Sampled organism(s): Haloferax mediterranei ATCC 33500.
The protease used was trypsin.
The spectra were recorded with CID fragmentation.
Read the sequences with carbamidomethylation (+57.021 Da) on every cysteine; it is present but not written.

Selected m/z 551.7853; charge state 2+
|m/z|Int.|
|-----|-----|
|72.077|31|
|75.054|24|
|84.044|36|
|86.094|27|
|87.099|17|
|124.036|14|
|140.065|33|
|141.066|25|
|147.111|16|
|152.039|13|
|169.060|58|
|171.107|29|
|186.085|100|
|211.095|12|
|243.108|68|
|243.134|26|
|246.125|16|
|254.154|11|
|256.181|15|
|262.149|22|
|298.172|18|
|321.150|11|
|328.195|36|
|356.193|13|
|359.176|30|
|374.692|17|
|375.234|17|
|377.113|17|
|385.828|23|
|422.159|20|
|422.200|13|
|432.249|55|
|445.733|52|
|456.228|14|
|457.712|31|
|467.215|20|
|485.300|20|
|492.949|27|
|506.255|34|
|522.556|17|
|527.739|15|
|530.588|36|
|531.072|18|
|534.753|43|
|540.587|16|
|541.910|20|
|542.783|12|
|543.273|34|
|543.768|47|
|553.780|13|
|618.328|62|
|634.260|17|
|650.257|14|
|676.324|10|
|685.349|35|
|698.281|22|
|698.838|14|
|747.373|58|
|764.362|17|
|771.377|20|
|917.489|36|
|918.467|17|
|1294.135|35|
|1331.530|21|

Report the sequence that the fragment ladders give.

Precursor (2+) at m/z 551.7853: neutral mass 1101.556 Da.

The y ions, taken from the C-terminus, build up from water plus a proton (19.018):
y2 262.149: +243.131 = a gap that could be D + K, or R + S
y3 375.234: +113.085 = L/I
y4 432.249: +57.015 = G
y5 618.328: +186.079 = W
y6 747.373: +129.045 = E
y8 917.489: +170.116 = a gap that could be A + V, or G + L/I
From the final y ion to the full peptide (MH+): 185.07 = a gap that could be A + N, or G + Q

b ladder as read from the N-terminus, with a proton (1.007) as the base:
b2 186.085: +185.078 = a gap that could be A + N, or G + Q
b3 243.108: +57.023 = G
b4 356.193: +113.085 = L/I

Reading, N- to C-terminus: <gap 185.078>GLEWGL<gap 243.131> (unresolved stretches are given as masses). Leu and Ile weigh the same, so both are written L.

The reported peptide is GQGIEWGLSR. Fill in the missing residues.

185.078 Da is GQ, whose residues add up to 185.080.
243.131 Da is SR, whose residues add up to 243.133.
Calculated mass 1101.557 Da; observed 1101.556 Da.

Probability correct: 99%
Interpreted peaks: {"immonium E-H2O": 84.044, "immonium L/I": 86.094, "b2-NH3": 169.060, "b2": 186.085, "b3": 243.108, "y2": 262.149, "a4": 328.195, "b4": 356.193, "y3": 375.234, "y4": 432.249, "b5-H2O": 467.215, "parent-H2O++": 542.783, "parent-NH3++": 543.273, "y5": 618.328, "y6": 747.373, "y8": 917.489}